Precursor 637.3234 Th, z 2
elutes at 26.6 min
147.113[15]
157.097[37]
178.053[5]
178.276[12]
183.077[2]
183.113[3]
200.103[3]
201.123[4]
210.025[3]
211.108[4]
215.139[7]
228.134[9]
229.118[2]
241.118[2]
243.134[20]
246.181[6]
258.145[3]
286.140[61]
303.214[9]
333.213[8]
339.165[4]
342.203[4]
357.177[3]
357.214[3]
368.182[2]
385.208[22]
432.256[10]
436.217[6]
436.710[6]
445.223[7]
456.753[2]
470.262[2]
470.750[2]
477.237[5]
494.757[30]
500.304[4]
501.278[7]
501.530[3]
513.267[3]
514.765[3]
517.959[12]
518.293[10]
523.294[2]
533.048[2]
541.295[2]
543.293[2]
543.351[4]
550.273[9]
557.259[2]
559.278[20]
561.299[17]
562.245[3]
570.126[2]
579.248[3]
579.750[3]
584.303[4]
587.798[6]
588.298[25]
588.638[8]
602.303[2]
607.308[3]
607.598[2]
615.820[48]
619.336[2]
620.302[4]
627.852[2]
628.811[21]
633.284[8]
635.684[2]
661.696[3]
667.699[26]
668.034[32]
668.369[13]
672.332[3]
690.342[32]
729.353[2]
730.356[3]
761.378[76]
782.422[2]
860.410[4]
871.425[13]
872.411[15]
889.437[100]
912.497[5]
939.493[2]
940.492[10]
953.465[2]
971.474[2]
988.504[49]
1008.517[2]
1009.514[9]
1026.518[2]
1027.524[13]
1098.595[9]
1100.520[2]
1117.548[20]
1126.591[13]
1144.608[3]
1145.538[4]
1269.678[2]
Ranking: {"(+43.01)-LEVQAEEERK": 0.85}
Modified residues: carbamylation on the N-terminus; Theoretical neutral mass: 1272.6310 Da; Precursor error: +1.0 ppm; Bond coverage: 9 of 9; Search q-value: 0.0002; Measured neutral mass: 1272.632 Da; Residues whose order the peaks leave open: none
Peak assignments: 147.113 = y1, 157.097 = b1, 200.103 = int. QA, 201.123 = int. EV-28, 211.108 = int. EV-18, 228.134 = int. VQ, 229.118 = int. EV, 258.145 = a2, 286.140 = b2, 303.214 = y2, 339.165 = int. EVQ-18, 357.177 = int. EVQ, 357.214 = a3, 385.208 = b3, 432.256 = y3, 436.217 = y7-18^2+, 436.710 = y7-17^2+, 445.223 = y7^2+, 494.757 = y8^2+, 513.267 = b4, 543.293 = y4-18, 550.273 = y9-18^2+, 559.278 = y9^2+, 561.299 = y4, 584.303 = b5, 628.811 = precursor-17^2+, 672.332 = y5-18, 690.342 = y5, 761.378 = y6, 871.425 = y7-18, 872.411 = y7-17, 889.437 = y7, 971.474 = y8-17, 988.504 = y8, 1100.520 = y9-17, 1117.548 = y9

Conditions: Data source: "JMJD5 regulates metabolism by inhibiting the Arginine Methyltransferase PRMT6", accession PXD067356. The study covers Homo sapiens and Mus musculus. Sample conditions: genotype: JMJD5 wild type. Peptides were produced with trypsin as the protease. Spectra were acquired by HCD fragmentation; the instrument was Orbitrap Fusion Lumos.